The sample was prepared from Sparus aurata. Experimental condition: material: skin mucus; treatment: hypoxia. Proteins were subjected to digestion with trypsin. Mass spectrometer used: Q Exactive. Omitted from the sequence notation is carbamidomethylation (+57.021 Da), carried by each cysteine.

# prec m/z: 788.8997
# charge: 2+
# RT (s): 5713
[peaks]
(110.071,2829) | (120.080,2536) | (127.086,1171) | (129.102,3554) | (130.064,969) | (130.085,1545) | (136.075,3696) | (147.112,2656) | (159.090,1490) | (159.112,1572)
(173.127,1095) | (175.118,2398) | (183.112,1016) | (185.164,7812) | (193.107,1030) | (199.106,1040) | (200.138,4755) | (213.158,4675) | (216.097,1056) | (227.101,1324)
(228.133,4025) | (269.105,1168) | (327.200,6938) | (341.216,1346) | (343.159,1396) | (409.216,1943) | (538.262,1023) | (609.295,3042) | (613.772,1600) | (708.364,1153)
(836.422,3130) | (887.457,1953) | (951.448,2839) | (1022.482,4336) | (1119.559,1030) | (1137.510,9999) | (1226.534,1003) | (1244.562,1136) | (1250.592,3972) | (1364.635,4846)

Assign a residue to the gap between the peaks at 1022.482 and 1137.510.
Measured gap 115.028 versus residue mass 115.027: a match to aspartate (D).

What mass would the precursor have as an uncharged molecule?
1575.785 Da, calculated as (m/z − 1.00728) × 2.

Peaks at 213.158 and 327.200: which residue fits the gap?
The match is asparagine (N): gap 114.042, residue mass 114.043.

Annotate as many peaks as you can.
175.118 -> y1, 409.216 -> y3, 538.262 -> y4, 609.295 -> y5, 708.364 -> y6, 836.422 -> y7, 951.448 -> y8, 1022.482 -> y9, 1137.510 -> y10, 1250.592 -> y11, 1364.635 -> y12, 213.158 -> b2, 327.200 -> b3, 185.164 -> a2, 200.138 -> internal-IN-28, 228.133 -> internal-IN, 341.216 -> internal-INI, 343.159 -> internal-NID, 136.075 -> immonium Y

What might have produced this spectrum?
VINIDADQVAEYAR (very high, 99%)

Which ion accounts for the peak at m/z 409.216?
At m/z 409.216: y3, corresponding to the last 3 residues (YAR), charge 1+.

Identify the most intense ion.
What appears at m/z 1137.510 is y10, namely the last 10 residues (DADQVAEYAR), charge 1+.

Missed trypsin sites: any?
It has none.